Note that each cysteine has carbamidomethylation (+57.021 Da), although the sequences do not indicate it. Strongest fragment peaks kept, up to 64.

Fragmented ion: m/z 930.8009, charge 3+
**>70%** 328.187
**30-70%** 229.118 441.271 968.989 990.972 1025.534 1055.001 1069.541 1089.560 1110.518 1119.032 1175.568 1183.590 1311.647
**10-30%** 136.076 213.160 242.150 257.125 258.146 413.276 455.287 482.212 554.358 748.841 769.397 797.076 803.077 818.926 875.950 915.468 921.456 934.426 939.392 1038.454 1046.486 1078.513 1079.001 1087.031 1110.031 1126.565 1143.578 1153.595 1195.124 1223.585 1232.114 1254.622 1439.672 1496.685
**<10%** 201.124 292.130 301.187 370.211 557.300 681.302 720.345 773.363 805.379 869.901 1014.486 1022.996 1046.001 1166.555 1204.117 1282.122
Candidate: IDVLLQQIEELGSEGKVEEAQGM(ox)MK
Reliability: 55%
Also possible: IDVLLQQIEELGSEGKVEEAQGMM(ox)K, 45%
Positional isomers that this scan does not fully resolve.
Taxon: Homo sapiens
Assignments for the leading candidate: 328.187 b3, 1175.568 y21^2, 1119.032 y20^2, 441.271 b4, 1055.001 y19^2, 1110.518 y20-17^2, 229.118 b2, 1183.590 b22^2, 990.972 y18^2, 934.426 y17^2, 1232.114 y22^2, 1046.486 y19-17^2, 1087.031 y20-64^2, 1223.585 y11, 413.276 a4, 258.146 int. LGS, 554.358 b5, 748.841 y14^2, 939.392 y8, 1439.672 y13, 1110.031 y20-18^2, 1496.685 y14, 1038.454 y9, 257.125 int. QQ, 482.212 y4, 242.150 int. LQ, 213.160 int. VL, 869.901 y16^2, 370.211 int. LQQ, 681.302 y6, 1046.001 y19-18^2, 805.379 y15^2, 201.124 a2, 1166.555 y10, 1022.996 y19-64^2

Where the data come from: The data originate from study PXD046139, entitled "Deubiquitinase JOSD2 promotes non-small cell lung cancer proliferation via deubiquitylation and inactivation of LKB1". The specimen is from Homo sapiens. Experimental condition: material: cell lysate affinity pull-down. Peptides were generated by digestion with trypsin. Instrument and fragmentation method: Q Exactive Plus, HCD.